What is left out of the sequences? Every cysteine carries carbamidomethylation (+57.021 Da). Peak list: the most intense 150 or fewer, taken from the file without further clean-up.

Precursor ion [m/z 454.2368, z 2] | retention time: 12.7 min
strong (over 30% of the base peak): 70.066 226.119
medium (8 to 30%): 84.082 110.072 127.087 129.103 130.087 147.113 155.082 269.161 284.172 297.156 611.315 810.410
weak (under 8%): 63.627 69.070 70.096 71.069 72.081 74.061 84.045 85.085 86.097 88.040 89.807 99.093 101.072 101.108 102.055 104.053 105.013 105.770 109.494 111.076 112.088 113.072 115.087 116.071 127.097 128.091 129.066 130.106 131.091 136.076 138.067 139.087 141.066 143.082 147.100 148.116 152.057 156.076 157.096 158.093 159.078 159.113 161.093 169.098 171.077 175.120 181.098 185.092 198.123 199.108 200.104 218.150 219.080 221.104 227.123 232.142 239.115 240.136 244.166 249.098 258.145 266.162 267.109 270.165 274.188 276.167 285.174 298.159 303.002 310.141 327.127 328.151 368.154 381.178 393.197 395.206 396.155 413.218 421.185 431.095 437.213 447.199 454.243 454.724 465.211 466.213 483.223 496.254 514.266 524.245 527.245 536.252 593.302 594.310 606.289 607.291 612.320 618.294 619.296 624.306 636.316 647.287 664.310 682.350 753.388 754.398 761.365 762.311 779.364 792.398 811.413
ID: PGAAPTEHK [99%]
Molecular formula: C39H62N12O13
Matched intensity: 88%
Protein match: Cell cycle and apoptosis regulator protein 2 (CCAR2, Q8N163)
Position in protein: 792-800
Protein's organism: Homo sapiens
Order not shown by the fragments: none
Fragment assignments:
70.066	imm P
71.069	imm P iso1
74.061	imm T
84.045	imm E-H2O
84.082	imm K-NH3
85.085	imm K-NH3 iso1
101.072	GA-CO internal
101.108	imm K
102.055	imm E
110.072	imm H
111.076	imm H iso1
115.087	AA-CO internal
127.087	a2
128.091	a2 iso1
129.066	GA internal
129.103	y1-H2O
130.087	y1-NH3
130.106	y1-H2O iso1
131.091	y1-NH3 iso1
143.082	AA internal
147.113	y1
148.116	y1 iso1
155.082	b2
169.098	AP internal
181.098	PT-H2O internal
198.123	a3
199.108	PT internal
200.104	GAA internal
226.119	b3
227.123	b3 iso1
239.115	EH-CO internal
240.136	AAP internal
249.098	EH-H2O internal
266.162	y2-H2O
267.109	EH internal
269.161	a4
270.165	a4 iso1
284.172	y2
285.174	y2 iso1
297.156	b4
298.159	b4 iso1
310.141	PTE-H2O internal
328.151	PTE internal
368.154	TEH internal
381.178	b8^2
395.206	y3-H2O
413.218	y3
465.211	PTEH internal
466.213	PTEH internal iso1
496.254	y4-H2O
514.266	y4
593.302	y5-H2O
594.310	y5-H2O iso1
606.289	b7-H2O
611.315	y5
612.320	y5 iso1
682.350	y6
753.388	y7
754.398	y7 iso1
761.365	b8
792.398	y8-H2O
810.410	y8
811.413	y8 iso1

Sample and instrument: Species: Homo sapiens. Digestion protease: trypsin. Fragmentation type: HCD.